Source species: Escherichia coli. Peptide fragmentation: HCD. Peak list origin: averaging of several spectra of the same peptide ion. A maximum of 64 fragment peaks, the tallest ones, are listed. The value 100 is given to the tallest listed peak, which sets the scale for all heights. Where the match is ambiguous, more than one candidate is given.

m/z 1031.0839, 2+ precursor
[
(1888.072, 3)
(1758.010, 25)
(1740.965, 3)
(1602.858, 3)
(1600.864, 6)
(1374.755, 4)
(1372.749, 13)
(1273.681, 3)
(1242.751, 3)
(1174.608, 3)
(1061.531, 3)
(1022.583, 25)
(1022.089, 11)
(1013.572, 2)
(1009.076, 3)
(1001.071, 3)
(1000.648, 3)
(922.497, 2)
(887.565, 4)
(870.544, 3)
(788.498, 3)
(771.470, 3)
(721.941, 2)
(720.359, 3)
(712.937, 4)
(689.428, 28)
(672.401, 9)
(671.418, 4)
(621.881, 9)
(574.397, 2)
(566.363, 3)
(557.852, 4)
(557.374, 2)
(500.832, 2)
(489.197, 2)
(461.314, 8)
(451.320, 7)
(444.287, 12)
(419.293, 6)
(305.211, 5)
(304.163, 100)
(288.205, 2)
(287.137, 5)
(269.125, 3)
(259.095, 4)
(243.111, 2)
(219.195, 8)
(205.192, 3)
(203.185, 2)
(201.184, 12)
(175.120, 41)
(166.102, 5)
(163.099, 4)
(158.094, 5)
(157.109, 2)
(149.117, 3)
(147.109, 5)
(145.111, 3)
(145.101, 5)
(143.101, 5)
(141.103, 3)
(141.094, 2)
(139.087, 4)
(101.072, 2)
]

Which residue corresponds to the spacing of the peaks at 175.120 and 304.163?
The gap equals 129.043 and corresponds to glutamate (E), which has a residue mass of 129.043.

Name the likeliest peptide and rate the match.
[iTRAQ8plex]-RIDVVINQVTISDER
Estimated confidence: 99%

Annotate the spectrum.
101.072 -> immonium Q | 157.109 -> y1-H2O | 158.094 -> y1-NH3 | 175.120 -> y1 | 243.111 -> NQ internal | 287.137 -> y2-NH3 | 304.163 -> y2 | 305.211 -> whole tag | 461.314 -> b1 | 489.197 -> y4-NH3 | 557.374 -> b2-NH3 | 557.852 -> b7++ | 574.397 -> b2 | 621.881 -> b8++ | 671.418 -> b9++ | 672.401 -> b3-NH3 | 689.428 -> b3 | 712.937 -> b10-H2O++ | 720.359 -> y6 | 721.941 -> b10++ | 771.470 -> b4-NH3 | 788.498 -> b4 | 870.544 -> b5-NH3 | 887.565 -> b5 | 1000.648 -> b6 | 1022.089 -> precursor-H2O++ | 1022.583 -> precursor-NH3++ | 1061.531 -> y9 | 1174.608 -> y10 | 1242.751 -> b8 | 1273.681 -> y11 | 1372.749 -> y12 | 1600.864 -> y14 | 1740.965 -> b13-NH3 | 1758.010 -> b13